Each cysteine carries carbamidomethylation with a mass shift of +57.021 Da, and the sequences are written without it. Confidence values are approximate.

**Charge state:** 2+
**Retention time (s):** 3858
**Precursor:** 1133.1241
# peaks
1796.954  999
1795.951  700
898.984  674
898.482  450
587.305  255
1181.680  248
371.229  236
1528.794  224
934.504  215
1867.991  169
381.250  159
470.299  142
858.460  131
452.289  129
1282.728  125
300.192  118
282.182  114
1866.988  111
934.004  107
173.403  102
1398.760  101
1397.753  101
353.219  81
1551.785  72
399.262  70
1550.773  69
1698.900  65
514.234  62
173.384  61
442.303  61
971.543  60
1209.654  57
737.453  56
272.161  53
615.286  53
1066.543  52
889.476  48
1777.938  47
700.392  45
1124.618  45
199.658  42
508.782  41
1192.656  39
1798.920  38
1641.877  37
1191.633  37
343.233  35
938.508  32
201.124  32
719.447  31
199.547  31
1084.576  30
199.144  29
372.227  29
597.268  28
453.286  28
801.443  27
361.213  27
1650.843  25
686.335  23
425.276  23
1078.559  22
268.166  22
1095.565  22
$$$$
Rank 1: VVTVAPGIMDTPLLGTLPEDVK
Confidence: secure
PTMs: none | Calculated mass: 2264.2338 Da | Mass error: -0.1 ppm | Explained intensity: 87% | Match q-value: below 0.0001 | Stretches of unproven order: P12-L13, P18-E19, D20-K22
Peak identities: 1796.95 y17 iso1, 1795.95 y17, 898.98 y17^2+ iso1, 898.48 y17^2+, 587.31 y5, 1181.68 y11, 371.23 int(VTVA), 1528.79 y14, 934.50 y18^2+ iso1, 1867.99 y18 iso1, 381.25 b4-H2O, 470.30 b5, 858.46 y8, 452.29 b5-H2O, 1282.73 y12, 300.19 b3, 282.18 b3-H2O, 1866.99 y18, 934.00 y18^2+, 1398.76 y13 iso1, 1397.75 y13, 399.26 b4, 1698.90 y16, 514.23 int(PGIMD), 442.30 a5, 971.54 y9, 737.45 b8, 272.16 int(TVA), 615.29 int(PGIMDT), 889.48 y17-H2O^2+, 1777.94 y17-H2O, 700.39 y6, 1124.62 precursor-NH3^2+, 1641.88 y15, 201.12 int(VT), 719.45 b8-H2O, 1084.58 b11, 199.14 b2, 801.44 y7, 361.21 y3, 425.28 int(TPLL), 268.17 int(VAP)

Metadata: The sample analysed here came from Ferrimicrobium acidiphilum DSM 19497. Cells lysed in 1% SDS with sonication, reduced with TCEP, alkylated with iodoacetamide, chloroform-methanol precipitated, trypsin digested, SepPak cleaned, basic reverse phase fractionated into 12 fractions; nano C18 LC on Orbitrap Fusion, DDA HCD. Sample conditions: run type: fraction series; strain: DSM 19497; material: cells; fraction: basic reverse phase fraction 01. Digested with trypsin. Measured on Orbitrap Fusion (HCD).